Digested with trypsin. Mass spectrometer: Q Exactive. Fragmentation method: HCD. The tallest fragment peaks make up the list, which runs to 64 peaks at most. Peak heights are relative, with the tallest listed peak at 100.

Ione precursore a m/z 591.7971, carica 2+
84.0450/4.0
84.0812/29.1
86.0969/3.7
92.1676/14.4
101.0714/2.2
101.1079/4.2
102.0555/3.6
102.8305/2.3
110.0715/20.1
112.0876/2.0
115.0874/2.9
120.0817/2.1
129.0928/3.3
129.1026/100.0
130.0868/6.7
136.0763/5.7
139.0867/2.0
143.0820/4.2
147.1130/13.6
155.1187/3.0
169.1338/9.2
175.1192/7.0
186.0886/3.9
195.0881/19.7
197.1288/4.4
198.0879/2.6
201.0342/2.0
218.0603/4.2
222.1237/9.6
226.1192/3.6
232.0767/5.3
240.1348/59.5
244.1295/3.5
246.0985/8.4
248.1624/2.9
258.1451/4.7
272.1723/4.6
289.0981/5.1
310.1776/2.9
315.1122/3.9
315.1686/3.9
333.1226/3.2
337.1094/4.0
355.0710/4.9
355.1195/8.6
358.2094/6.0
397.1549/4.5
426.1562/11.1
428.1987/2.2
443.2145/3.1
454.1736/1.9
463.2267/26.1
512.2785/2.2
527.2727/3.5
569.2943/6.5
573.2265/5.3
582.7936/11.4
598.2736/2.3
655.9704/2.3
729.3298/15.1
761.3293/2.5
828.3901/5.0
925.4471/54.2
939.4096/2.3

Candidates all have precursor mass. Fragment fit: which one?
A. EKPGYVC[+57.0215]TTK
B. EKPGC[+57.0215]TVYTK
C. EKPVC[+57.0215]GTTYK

C; EKPVC[+57.0215]GTTYK. Match counts for b and y ions: 7 for A, 7 for B and 10 for C.

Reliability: 99%
Fragment ions: immonium E-H2O (84.0450), immonium K-NH3 (84.0812), immonium K (101.1079), a1+ (102.0555), y1-H2O+ (129.1026), y1-NH3+ (130.0868), immonium Y (136.0763), y1+ (147.1130), b2-H2O+ (240.1348), b2+ (258.1451), y2+ (310.1776), y8++ (463.2267), y4+ (512.2785), y9++ (527.2727), y5+ (569.2943), prec-H2O++ (582.7936), y6+ (729.3298), y7+ (828.3901), y8+ (925.4471)